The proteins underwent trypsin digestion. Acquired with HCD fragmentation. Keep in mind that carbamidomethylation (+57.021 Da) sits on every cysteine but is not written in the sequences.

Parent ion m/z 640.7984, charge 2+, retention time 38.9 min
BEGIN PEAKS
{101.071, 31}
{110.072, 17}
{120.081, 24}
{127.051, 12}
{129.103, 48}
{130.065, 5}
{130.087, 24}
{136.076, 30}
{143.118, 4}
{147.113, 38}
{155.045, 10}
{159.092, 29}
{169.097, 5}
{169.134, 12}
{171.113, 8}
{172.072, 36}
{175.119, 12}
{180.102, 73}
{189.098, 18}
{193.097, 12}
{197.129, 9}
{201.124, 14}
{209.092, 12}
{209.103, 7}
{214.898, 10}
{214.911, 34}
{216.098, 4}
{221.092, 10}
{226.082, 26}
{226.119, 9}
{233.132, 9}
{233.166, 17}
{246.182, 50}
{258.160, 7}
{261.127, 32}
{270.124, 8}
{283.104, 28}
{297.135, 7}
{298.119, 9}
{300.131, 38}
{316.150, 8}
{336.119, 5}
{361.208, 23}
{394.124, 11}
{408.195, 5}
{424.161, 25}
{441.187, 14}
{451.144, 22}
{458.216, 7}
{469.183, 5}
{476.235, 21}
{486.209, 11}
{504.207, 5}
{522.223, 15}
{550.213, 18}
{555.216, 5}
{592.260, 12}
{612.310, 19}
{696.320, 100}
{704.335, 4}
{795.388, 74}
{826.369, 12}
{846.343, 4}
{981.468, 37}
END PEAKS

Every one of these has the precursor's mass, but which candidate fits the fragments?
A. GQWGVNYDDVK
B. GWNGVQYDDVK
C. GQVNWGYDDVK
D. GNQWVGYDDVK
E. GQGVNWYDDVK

Candidate D, GNQWVGYDDVK.

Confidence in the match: near certain
Fragment assignments: imm Q = 101.071, y1-H2O = 129.103, y1-NH3 = 130.087, imm Y = 136.076, y1 = 147.113, b2-NH3 = 155.045, imm W = 159.092, b2 = 172.072, internal GY-CO = 193.097, internal GY = 221.092, y2 = 246.182, b3-NH3 = 283.104, b3 = 300.131, internal GYD = 336.119, y3 = 361.208, internal YDD = 394.124, internal GYDD = 451.144, a4 = 458.216, b4-NH3 = 469.183, y4 = 476.235, b4 = 486.209, y6 = 696.320, y7 = 795.388, y8 = 981.468